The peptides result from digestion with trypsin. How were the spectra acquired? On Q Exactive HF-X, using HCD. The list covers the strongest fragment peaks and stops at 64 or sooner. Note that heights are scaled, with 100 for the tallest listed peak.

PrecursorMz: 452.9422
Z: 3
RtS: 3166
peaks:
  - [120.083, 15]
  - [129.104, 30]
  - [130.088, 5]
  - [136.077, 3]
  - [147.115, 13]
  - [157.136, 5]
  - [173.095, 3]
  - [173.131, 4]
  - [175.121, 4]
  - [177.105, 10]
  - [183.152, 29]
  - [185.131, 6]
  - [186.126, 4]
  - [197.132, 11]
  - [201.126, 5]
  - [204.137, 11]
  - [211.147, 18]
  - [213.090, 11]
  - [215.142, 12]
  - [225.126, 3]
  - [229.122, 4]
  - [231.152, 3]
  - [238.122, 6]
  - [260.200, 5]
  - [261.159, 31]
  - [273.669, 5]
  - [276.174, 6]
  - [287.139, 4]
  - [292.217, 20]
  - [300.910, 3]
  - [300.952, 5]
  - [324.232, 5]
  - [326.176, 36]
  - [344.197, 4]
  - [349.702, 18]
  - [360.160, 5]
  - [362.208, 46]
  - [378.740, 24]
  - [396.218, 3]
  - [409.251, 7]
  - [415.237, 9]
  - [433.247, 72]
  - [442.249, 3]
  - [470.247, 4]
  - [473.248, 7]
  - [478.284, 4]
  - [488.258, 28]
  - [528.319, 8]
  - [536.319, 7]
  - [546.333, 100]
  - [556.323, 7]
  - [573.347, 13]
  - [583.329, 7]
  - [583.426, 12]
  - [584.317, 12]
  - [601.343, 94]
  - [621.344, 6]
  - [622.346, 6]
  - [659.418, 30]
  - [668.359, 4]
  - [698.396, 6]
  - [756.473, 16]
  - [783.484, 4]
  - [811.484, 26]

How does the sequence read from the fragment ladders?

A precursor at m/z 452.9422 with charge 3+ means a neutral mass of 1355.805 Da.

Reading from the C-terminal end, the y series starts at water plus a proton (19.018):
y1 147.115: +128.097 = K
y2 204.137: +57.022 = G
y3 261.159: +57.022 = G
y4 362.208: +101.049 = T
y5 433.247: +71.039 = A
y6 546.333: +113.086 = L/I
y7 659.418: +113.085 = L/I
y8 756.473: +97.055 = P
Gap between the last y ion and the whole peptide (MH+): 600.34 = a gap, left open

b series | from N-terminus | start H+ (1.007):
b2 276.174: +275.167 = a mass that would fit F + K
b4 488.258: +212.084 = a mass that would fit D + P
b5 601.343: +113.085 = L/I
b6 698.396: +97.053 = P
b7 811.484: +113.088 = L/I

That gives (275.167 Da)(212.084 Da)LPLLATGGK; these steps do not settle the rest. I and L are not distinguished.

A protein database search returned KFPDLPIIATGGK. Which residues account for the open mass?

Gap 275.167 -> KF (275.163)
Gap 212.084 -> PD (212.080)
Whole peptide: calculated 1355.781 Da, measured 1355.805.

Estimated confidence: 0.99
Fragment ions:
y1 147.115
y2 204.137
y3 261.159
y4 362.208
y5 433.247
y6 546.333
y6^2 273.669
y7 659.418
y8 756.473
y8^2 378.740
b2 276.174
b4 488.258
b5 601.343
b6 698.396
b6^2 349.702
b7 811.484
y1-18 129.104
y1-17 130.088
y2-18 186.126
y4-18 344.197
y4-17^2 173.095
y5-18 415.237
y6-18 528.319
b4-18 470.247
b5-18 583.329
b5-17 584.317
a5 573.347
a7 783.484
int(IA-28) 157.136
int(LP-28) 183.152
int(IA) 185.131
int(DL-28) 201.126
int(LP) 211.147
int(PD) 213.090
int(DL) 229.122
int(ATGG) 287.139
int(LPI) 324.232
int(PDL) 326.176
int(FPD) 360.160
int(FPDL) 473.248
int(PDLPI) 536.319
immonium F 120.083